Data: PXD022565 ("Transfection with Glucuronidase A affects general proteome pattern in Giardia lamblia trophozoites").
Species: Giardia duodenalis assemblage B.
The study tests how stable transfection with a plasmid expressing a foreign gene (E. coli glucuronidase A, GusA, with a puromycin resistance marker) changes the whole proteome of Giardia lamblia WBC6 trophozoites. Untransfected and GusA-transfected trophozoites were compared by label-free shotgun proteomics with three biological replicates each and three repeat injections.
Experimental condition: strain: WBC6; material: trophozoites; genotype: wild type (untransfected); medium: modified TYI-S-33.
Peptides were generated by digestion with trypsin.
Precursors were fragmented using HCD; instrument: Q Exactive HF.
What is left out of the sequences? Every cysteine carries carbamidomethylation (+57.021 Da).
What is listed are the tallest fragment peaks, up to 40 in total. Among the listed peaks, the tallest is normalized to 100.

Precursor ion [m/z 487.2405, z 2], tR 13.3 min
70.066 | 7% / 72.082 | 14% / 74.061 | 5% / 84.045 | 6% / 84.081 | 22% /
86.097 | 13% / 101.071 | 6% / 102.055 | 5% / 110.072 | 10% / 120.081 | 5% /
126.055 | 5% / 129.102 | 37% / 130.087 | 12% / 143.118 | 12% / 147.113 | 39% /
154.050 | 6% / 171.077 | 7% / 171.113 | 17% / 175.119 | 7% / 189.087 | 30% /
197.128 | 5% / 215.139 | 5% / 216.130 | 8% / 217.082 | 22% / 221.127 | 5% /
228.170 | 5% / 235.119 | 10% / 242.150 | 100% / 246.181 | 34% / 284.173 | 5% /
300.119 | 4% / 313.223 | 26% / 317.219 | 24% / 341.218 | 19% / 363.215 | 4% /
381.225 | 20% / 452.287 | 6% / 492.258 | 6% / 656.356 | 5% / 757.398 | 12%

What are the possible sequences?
{"SETFQPHK": 0.99}

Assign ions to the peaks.
70.066 -> Imm-P | 74.061 -> Imm-T | 84.045 -> Imm-E-18 | 84.081 -> Imm-K-17 | 101.071 -> Imm-Q | 102.055 -> Imm-E | 110.072 -> Imm-H | 120.081 -> Imm-F | 129.102 -> y1-18 | 130.087 -> y1-17 | 147.113 -> y1 | 189.087 -> a2 | 217.082 -> b2 | 284.173 -> y2 | 300.119 -> b3-18 | 363.215 -> y3-18 | 381.225 -> y3 | 492.258 -> y4-17 | 656.356 -> y5 | 757.398 -> y6

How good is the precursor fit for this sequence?
m/z calculated: 487.2405. Resulting error: 0.0 ppm.

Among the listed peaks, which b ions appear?
b2.

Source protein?
Protein 21.1 (QR46_2856, A0A132NSQ9), residues 269 to 276.